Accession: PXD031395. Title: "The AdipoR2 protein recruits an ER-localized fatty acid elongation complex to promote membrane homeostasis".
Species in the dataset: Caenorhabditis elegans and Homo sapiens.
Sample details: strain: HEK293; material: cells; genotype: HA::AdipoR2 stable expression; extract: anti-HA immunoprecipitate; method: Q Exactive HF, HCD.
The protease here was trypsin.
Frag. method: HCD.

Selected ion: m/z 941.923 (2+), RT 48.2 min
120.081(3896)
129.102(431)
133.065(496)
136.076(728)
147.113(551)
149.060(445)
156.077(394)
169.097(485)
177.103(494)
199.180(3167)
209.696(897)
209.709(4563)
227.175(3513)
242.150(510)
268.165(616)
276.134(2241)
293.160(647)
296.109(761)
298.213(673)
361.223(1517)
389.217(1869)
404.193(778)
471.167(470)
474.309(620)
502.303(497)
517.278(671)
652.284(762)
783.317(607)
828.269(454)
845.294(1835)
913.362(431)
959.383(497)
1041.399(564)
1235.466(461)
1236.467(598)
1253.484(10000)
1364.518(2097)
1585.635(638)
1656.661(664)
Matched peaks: 120.081 immonium F; 129.102 y1-H2O; 147.113 y1; 199.180 a2; 227.175 b2; 242.150 int. LAG; 276.134 int. FQ; 296.109 y2; 298.213 b3; 389.217 int. LAGF; 404.193 int. AGFQ; 474.309 a5; 502.303 b5; 652.284 y5; 783.317 y6; 1041.399 y8; 1235.466 y10-H2O; 1236.467 y10-NH3; 1253.484 y10; 1364.518 y11-NH3; 1585.635 y13; 1656.661 y14
Putative peptide: ILAGFQPDEEMNEIC[+45.9877]K (99%)
Modified residues: methylthio (MMTS) blocking on C15
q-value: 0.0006
Protein's organism: Homo sapiens